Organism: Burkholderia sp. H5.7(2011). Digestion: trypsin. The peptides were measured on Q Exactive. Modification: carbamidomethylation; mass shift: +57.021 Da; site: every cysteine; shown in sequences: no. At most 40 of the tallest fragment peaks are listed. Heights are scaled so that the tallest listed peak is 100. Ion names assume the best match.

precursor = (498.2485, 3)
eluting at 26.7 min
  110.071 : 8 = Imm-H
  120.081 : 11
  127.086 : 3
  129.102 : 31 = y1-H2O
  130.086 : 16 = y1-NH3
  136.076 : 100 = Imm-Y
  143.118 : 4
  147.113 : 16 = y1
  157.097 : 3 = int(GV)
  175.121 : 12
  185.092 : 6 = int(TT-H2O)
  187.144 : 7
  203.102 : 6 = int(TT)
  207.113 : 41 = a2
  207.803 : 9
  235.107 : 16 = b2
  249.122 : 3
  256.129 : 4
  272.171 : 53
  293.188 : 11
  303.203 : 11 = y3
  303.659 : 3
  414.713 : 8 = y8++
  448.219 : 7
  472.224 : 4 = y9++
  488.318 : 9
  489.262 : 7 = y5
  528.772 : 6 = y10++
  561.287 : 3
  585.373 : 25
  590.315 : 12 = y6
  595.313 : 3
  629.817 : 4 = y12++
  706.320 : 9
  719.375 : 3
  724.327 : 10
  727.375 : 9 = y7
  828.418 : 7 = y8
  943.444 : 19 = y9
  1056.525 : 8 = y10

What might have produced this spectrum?
YATTIDTHTADGVK
P(correct): 99%

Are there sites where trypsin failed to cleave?
None were missed.

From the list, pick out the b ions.
b2.

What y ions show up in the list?
y1, y3, y5, y6, y7, y8, y9, y10 and y12.